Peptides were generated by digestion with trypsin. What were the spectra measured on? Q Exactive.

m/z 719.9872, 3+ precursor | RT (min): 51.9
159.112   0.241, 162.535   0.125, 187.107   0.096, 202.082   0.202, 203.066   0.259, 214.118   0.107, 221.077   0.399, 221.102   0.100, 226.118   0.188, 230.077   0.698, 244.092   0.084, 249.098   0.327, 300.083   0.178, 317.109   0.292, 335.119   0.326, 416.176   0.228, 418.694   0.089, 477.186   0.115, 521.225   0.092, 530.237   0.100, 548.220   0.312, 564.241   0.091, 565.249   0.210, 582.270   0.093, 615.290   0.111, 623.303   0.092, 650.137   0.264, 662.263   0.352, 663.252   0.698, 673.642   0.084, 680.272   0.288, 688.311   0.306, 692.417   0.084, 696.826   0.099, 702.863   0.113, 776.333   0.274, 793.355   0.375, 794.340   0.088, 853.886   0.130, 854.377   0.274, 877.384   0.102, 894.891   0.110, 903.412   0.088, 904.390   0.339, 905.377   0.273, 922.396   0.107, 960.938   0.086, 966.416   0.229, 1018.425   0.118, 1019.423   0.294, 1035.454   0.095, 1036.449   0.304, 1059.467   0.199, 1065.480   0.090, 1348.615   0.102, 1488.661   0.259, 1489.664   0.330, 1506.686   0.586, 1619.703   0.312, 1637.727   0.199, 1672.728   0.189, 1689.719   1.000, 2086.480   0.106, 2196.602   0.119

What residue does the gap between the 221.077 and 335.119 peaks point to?
The spacing of 114.042 matches asparagine (N), whose residue mass is 114.043.

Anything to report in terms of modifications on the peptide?
Nope.

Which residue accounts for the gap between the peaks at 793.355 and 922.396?
A gap of 129.041 fits glutamate (E), residue mass 129.043.

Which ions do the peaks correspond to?
| m/z | ion |
|---|---|
| 221.077 | y2 |
| 335.119 | y3 |
| 565.249 | b6 |
| 680.272 | b7 |
| 793.355 | b8 |
| 922.396 | b9 |
| 1036.449 | b10 |
| 696.826 | b13 2+ |
| 1506.686 | b14 |
| 1637.727 | b15 |
| 203.066 | y2-H2O |
| 317.109 | y3-H2O |
| 416.176 | y4-H2O |
| 249.098 | b2-NH3 |
| 477.186 | b5-NH3 |
| 548.220 | b6-NH3 |
| 662.263 | b7-H2O |
| 663.252 | b7-NH3 |
| 776.333 | b8-NH3 |
| 904.390 | b9-H2O |
| 905.377 | b9-NH3 |
| 1018.425 | b10-H2O |
| 1019.423 | b10-NH3 |
| 623.303 | b12-H2O 2+ |
| 688.311 | b13-NH3 2+ |
| 1489.664 | b14-NH3 |
| 1619.703 | b15-H2O |
| 853.886 | b16-H2O 2+ |
| 854.377 | b16-NH3 2+ |
| 903.412 | b17-H2O 2+ |
| 159.112 | internal SV-CO |
| 187.107 | internal SV |
| 202.082 | internal ND-CO |
| 214.118 | internal VN |
| 230.077 | internal ND |
| 244.092 | internal EN |

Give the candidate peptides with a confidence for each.
* QHGGNADLENKVENMSVNDS | 99%

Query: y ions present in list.
y2 and y3.